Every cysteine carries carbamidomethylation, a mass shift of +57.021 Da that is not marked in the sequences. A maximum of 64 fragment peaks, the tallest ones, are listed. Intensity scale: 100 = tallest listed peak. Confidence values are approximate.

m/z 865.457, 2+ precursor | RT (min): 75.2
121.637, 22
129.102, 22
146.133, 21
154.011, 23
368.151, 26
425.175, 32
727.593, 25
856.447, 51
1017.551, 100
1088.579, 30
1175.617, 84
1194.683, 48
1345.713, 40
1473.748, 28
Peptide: QQQGLSAPTTLMWLR
Est. probability: 90%
Modified residues: none
Theoretical neutral mass: 1728.8981 Da
Intensity explained: 66%
Backbone bonds with an ion: 4 of 14
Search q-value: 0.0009
Organism: Aspergillus brasiliensis
Neutral mass: 1728.899 Da
Assigned peaks:
121.637, 22 <?>
129.102, 22 <?>
146.133, 21 <?>
154.011, 23 <?>
368.151, 26 <b(3)-NH3>
425.175, 32 <b(4)-NH3>
727.593, 25 <?>
856.447, 51 <p-H2O(2+)>
1017.551, 100 <y(8)>
1088.579, 30 <y(9)>
1175.617, 84 <y(10)>
1194.683, 48 <?>
1345.713, 40 <y(12)>
1473.748, 28 <?>

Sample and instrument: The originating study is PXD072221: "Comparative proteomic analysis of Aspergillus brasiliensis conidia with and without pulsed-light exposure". Sample organism: Aspergillus brasiliensis CBS 101740. Shotgun proteomics compared Aspergillus brasiliensis conidia exposed to a high-fluence pulsed-light treatment (xenon lamp) with untreated conidia, to assess molecular alterations such as oxidative damage. Four biological replicates per condition, label-free. Experimental condition: strain: CBS 101740; material: conidia; treatment: untreated control; dose: 0 J/cm2. Proteins were proteolysed with trypsin. For these measurements the instrument was Q Exactive HF.